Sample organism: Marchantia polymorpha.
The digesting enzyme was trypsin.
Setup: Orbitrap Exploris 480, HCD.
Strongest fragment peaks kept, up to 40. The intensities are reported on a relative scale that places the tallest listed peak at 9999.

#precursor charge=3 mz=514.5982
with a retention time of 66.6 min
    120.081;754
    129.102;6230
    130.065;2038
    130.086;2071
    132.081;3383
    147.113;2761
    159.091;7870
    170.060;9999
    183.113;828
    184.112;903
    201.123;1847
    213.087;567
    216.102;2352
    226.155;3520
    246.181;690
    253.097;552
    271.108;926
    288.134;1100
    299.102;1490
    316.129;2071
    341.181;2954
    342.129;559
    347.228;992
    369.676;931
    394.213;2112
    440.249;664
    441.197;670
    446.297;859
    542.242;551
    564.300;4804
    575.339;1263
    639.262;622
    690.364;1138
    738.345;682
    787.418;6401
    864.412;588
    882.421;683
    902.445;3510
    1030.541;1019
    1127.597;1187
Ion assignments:
mz,ion
147.113,y1
246.181,y2
347.228,y3
446.297,y4
575.339,y5
690.364,y6
787.418,y7
394.213,y7^2
902.445,y8
1030.541,y9
1127.597,y10
564.300,y10^2
316.129,b2
129.102,y1-18
130.086,y1-17
738.345,b6-17
369.676,b6-17^2
288.134,a2
183.113,internal-VT-18
201.123,internal-VT
213.087,internal-DP
226.155,internal-PK
341.181,internal-PKD
342.129,internal-PDE
440.249,internal-VPKD
441.197,internal-PDEV
542.242,internal-PDEVT
159.091,imm W
Top candidate: WEVPKDPDEVTVK (0.99)
Modified residues: none
Elemental formula: C70H108N16O23
Theoretical neutral mass: 1540.7773 Da
Mass error: -2.9 ppm
Bonds covered: 11 of 12
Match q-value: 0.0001
Protein: peptidylprolyl isomerase (AXG93_2490s1560, A0A176W7I9)
Residues: 172-184
Species: Marchantia polymorpha
Precursor neutral mass: 1540.773 Da
Residues the ladder does not order: W1-E2